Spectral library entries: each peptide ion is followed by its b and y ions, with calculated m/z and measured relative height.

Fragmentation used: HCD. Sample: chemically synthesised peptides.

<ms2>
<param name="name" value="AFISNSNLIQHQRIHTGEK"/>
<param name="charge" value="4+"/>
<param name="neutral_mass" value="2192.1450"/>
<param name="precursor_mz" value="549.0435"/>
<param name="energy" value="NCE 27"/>
<mass_to_charge>931.485 887.969 830.948 787.432 730.410 708.043 684.367 673.868 659.020 621.326 620.304 617.326 613.320 592.315 571.283 554.301 553.297 533.272 525.290 487.276 484.767 434.225 420.738 419.229 333.177 332.197 219.113 147.113</mass_to_charge>
<int>42 32 31 17 14 4 5 27 80 100 2 18 1 25 2 10 7 2 2 1 3 3 1 1 1 5 41 6</int>
<label>"y16 2+" "y15 2+" "y14 2+" "y13 2+" "y12 2+" "y18 3+" "y6" "y11 2+" "y17 3+" "y16 3+" "b6" "y10 2+" "b11 2+" "y15 3+" "y5" "y14 3+" "y9 2+" "b5" "y13 3+" "y12 3+" "y8 2+" "y4" "y7 2+" "b4" "y3" "b3" "b2" "y1"</label>
</ms2>

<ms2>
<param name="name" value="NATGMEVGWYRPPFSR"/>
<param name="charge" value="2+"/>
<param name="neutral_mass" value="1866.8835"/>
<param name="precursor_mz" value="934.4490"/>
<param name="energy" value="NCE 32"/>
<mass_to_charge>1693.779 1606.747 1265.573 1165.590 1108.569 877.428 841.909 791.385 762.874 759.426 697.354 632.833 604.240 603.325 583.299 506.272 475.197 344.156 287.135 262.151 186.087 175.119</mass_to_charge>
<int>14 5 40 10 5 16 29 12 7 6 6 64 12 100 11 5 5 10 5 8 13 38</int>
<label>"b15" "b14" "b11" "y9" "y8" "y15 2+" "y14 2+" "y13 2+" "y12 2+" "y6" "y11 2+" "y10 2+" "b6" "y5" "y9 2+" "y4" "b5" "b4" "b3" "y2" "b2" "y1"</label>
</ms2>

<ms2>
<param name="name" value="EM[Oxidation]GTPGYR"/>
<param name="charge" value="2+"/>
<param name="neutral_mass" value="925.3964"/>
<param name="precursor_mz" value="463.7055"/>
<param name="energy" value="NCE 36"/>
<mass_to_charge>650.326 593.304 492.257 395.204 338.182 334.107 277.085 246.632 175.119</mass_to_charge>
<int>50 6 100 13 4 1 2 9 20</int>
<label>"y6" "y5" "y4" "y3" "y2" "b3" "b2" "y4 2+" "y1"</label>
</ms2>

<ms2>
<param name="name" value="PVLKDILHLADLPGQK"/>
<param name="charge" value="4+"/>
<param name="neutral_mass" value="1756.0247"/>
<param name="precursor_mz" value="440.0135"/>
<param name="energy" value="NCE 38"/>
<mass_to_charge>916.561 841.478 728.394 666.419 657.357 608.358 553.334 550.845 542.330 515.326 489.772 458.784 438.307 429.246 405.908 402.240 332.193 310.213 306.192 277.171 275.171 215.126 197.128 147.113</mass_to_charge>
<int>4 2 3 5 3 31 6 5 5 11 2 36 3 100 7 1 54 12 1 3 9 49 59 22</int>
<label>"b8" "y8" "y7" "b6" "y6" "b11 2+" "b5" "b10 2+" "y5" "b9 2+" "y9 2+" "b8 2+" "b4" "y4" "b11 3+" "y11 3+" "y3" "b3" "b8 3+" "b5 2+" "y2" "y4 2+" "b2" "y1"</label>
</ms2>

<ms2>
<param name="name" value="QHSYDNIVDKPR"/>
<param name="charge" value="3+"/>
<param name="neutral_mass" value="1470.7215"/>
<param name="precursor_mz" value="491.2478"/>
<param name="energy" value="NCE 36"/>
<mass_to_charge>956.516 858.374 745.290 727.446 614.362 515.294 400.267 364.227 307.685 272.172 266.125 258.150 175.119</mass_to_charge>
<int>3 2 14 5 87 86 100 2 7 36 9 8 31</int>
<label>"y8" "b7" "b6" "y6" "y5" "y4" "y3" "y6 2+" "y5 2+" "y2" "b2" "y4 2+" "y1"</label>
</ms2>

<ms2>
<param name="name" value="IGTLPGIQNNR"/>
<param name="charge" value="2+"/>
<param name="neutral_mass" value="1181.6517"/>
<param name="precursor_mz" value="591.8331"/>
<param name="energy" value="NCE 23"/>
<mass_to_charge>1069.575 1012.553 1008.547 911.506 798.422 780.461 701.369 652.403 644.347 539.319 535.291 531.263 506.780 482.297 456.257 403.205 399.714 385.245 289.162 272.160 175.119 171.113</mass_to_charge>
<int>3 1 1 3 100 1 5 1 1 1 2 5 1 1 9 1 37 14 1 18 1 1</int>
<label>"y10" "y9" "b10" "y8" "y7" "b8" "y6" "b7" "y5" "b6" "y10 2+" "y4" "y9 2+" "b5" "y8 2+" "y3" "y7 2+" "b4" "y2" "b3" "y1" "b2"</label>
</ms2>

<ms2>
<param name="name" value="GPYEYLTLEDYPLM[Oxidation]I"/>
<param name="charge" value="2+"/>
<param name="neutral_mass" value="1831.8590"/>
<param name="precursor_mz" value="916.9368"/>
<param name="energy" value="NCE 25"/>
<mass_to_charge>1554.736 1344.599 1181.536 1110.539 1066.509 1009.491 937.467 896.407 824.383 767.364 723.335 652.337 489.274 447.187 392.221 318.145 279.137 155.081</mass_to_charge>
<int>7 26 17 7 17 15 15 9 18 8 28 21 100 7 5 6 55 4</int>
<label>"b13" "b11" "b10" "y9" "b9" "y8" "b8" "y7" "b7" "y6" "b6" "y5" "y4" "b4" "y3" "b3" "y2" "b2"</label>
</ms2>

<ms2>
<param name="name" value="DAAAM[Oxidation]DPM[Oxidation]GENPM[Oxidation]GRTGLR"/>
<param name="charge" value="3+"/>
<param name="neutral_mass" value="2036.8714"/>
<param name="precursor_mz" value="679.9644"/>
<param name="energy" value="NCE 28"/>
<mass_to_charge>926.411 890.892 855.374 835.296 781.856 724.343 675.816 602.299 591.208 573.788 509.267 476.181 452.245 330.201 329.146 258.108 187.071 175.119</mass_to_charge>
<int>15 32 41 1 45 100 4 8 6 1 6 7 3 1 16 37 27 1</int>
<label>"y17 2+" "y16 2+" "y15 2+" "b8" "y14 2+" "y13 2+" "y12 2+" "y11 2+" "b6" "y10 2+" "y9 2+" "b5" "y8 2+" "y6 2+" "b4" "b3" "b2" "y1"</label>
</ms2>

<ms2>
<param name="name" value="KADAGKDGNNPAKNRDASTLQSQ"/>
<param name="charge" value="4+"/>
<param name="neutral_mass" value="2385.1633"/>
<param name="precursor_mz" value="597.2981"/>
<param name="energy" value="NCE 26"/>
<mass_to_charge>1013.009 956.467 822.408 753.363 747.372 718.361 675.675 637.980 575.287 570.276 551.608 534.757 486.231 315.166 234.108 200.139 147.076</mass_to_charge>
<int>7 5 3 5 58 100 53 13 10 4 4 4 4 3 40 3 53</int>
<label>"b20 2+" "b19 2+" "y15 2+" "y22 3+" "b22 3+" "b21 3+" "b20 3+" "b19 3+" "b17 3+" "b12 2+" "b16 3+" "b11 2+" "b10 2+" "b3" "y2" "b2" "y1"</label>
</ms2>